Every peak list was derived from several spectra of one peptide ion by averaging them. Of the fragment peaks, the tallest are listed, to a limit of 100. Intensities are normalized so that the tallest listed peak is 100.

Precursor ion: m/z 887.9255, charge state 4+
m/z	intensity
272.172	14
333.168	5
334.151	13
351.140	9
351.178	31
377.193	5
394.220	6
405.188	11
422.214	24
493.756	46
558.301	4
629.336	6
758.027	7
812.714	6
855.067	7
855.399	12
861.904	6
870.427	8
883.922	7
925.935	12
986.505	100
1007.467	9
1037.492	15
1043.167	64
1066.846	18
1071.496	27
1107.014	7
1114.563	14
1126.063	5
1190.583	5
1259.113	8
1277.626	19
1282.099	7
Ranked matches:
1. VNHAPAN[+0.9840]AQEHEAARPSPQHQYQPPYASAQPR	moderate, 80%
2. VNHAPANAQEHEAARPSPQ[+0.9840]HQYQPPYASAQPR	very weak, 5%
3. something unlisted	very weak, 15%
Protein's organism: Escherichia coli
Peaks accounted for (first sequence): 272.172 (y2+), 333.168 (b3-H2O+), 334.151 (b3-NH3+), 351.178 (b3+), 377.193 (int HAPA), 394.220 (a4+), 405.188 (b4-NH3+), 422.214 (b4+), 493.756 (y9++), 558.301 (y5+), 629.336 (y6+), 758.027 (b21+++), 855.067 (b23+++), 855.399 (b23+++ 13C), 986.505 (y9+), 1043.167 (y28+++), 1066.846 (y29+++), 1114.563 (y10+), 1277.626 (y11+), 1282.099 (b23++)

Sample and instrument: The sample comes from Escherichia coli. The data were collected using HCD fragmentation.